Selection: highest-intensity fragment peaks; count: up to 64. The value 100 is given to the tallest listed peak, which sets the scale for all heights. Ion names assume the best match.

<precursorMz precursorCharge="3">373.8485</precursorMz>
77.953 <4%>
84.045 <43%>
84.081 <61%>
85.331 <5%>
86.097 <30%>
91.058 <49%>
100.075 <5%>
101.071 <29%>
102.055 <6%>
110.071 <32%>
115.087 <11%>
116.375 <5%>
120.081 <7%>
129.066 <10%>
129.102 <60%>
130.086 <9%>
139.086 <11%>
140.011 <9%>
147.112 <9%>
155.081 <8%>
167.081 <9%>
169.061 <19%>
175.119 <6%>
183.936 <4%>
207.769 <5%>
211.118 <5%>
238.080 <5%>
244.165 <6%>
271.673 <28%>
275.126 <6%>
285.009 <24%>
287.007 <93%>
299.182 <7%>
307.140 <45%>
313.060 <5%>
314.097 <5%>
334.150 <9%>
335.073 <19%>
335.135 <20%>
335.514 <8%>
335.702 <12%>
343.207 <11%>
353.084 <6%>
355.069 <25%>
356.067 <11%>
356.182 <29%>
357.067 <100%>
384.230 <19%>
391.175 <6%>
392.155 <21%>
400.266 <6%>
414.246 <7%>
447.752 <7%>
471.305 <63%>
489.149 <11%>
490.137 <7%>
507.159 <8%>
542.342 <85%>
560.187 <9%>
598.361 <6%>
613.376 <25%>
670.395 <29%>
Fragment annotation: y1 (147.112); y2 (244.165); y3 (400.266); y4 (471.305); y5 (542.342); y5 2+ (271.673); y6 (613.376); y7 (670.395); y7 2+ (335.702); y8 2+ (384.230); b3 (353.084); b5 (507.159); y1-H2O (129.102); y1-NH3 (130.086); b2-NH3 (169.061); b3-H2O (335.073); b5-H2O (489.149); b5-NH3 (490.137); b6-H2O (560.187); a1 (101.071); int(AAR) (299.182); immonium Q-NH3 (84.045); immonium K-NH3 (84.081)
Call: QGS(ph)PGAAARPK (confidence 0.99)
Formula: C43H75N16O17P
Error: +0.3 ppm
Bond coverage: 8 of 10
Residues the ladder does not order: Q1-S3

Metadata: Taxon: Xenopus tropicalis. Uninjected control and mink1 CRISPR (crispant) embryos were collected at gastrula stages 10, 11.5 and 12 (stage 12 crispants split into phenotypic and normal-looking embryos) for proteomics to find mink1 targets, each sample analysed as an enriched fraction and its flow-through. The sample: material: whole embryo lysate, soluble fraction; genotype: mink1 crispant; treatment: Cas9 with mink1 sgRNA injection; time: stage 10. Instrument for these spectra: LTQ Orbitrap Elite.